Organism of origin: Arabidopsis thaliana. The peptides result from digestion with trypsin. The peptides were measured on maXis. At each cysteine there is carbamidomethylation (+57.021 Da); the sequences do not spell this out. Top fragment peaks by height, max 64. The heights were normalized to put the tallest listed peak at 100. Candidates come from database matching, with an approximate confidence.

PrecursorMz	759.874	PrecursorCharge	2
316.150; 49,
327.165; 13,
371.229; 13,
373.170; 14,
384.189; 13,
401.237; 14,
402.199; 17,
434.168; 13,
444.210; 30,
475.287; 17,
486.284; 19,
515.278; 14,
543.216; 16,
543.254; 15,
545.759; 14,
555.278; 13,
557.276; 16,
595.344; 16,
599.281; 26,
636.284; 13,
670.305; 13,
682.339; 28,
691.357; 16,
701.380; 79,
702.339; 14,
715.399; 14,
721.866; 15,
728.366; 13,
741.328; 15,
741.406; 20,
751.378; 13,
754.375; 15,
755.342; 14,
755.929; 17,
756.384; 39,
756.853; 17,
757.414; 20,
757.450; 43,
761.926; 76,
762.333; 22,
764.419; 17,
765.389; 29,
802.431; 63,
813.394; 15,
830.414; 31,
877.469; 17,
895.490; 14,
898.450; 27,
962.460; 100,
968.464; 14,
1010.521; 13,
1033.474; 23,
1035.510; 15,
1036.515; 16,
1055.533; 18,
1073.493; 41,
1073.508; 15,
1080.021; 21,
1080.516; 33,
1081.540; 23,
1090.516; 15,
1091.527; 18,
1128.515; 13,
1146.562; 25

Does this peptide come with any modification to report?
No modifications to list.

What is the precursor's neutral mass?
It comes to 1517.733 Da, via (m/z − 1.00728) × 2.

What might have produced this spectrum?
LSDIQCTPESQLK [99%]

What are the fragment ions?
b3 316.150; y3-NH3 371.229; int. SDIQ 444.210; y4 475.287; y9++ 545.759; int. PESQL 555.278; y6 701.380; y7 802.431; y8 962.460; y9-NH3 1073.493; y9 1090.516; y9 isotope 1091.527

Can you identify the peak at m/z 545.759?
You are looking at y9++ at m/z 545.759, which corresponds to the last 9 residues (QCTPESQLK), charge 2+.

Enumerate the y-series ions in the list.
y4, y6, y7, y8 and y9.

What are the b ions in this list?
b3.

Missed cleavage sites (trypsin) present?
No missed cleavages.